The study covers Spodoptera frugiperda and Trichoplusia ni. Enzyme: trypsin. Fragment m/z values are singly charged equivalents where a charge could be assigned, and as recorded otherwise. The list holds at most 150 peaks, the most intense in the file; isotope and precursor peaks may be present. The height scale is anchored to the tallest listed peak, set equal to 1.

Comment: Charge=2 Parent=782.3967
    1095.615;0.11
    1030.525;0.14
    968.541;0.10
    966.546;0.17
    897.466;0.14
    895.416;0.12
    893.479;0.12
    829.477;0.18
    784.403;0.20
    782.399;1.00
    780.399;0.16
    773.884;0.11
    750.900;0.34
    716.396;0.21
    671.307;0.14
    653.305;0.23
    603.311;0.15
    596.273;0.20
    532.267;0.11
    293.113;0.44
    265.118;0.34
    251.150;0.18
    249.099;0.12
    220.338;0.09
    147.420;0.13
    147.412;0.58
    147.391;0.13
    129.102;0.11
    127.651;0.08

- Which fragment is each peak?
  596.273 -> y5 | 780.399 -> y7 | 893.479 -> y8 | 1030.525 -> y9 | 293.113 -> b2 | 671.307 -> b5 | 784.403 -> b6 | 897.466 -> b7 | 129.102 -> y1-H2O | 603.311 -> y6-CH4SO | 716.396 -> y7-CH4SO | 829.477 -> y8-CH4SO | 653.305 -> b5-H2O | 265.118 -> a2 | 773.884 -> prec-NH3(2+) | 782.399 -> prec(2+) | 251.150 -> internal HL

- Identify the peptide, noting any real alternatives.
  EYLQHLLASTNM[Oxidation]K
ID confidence: near certain, 99%
Other candidates: none close

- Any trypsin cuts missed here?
  None present.

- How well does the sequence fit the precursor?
  Error +1.6 ppm vs. calculated m/z 782.3954.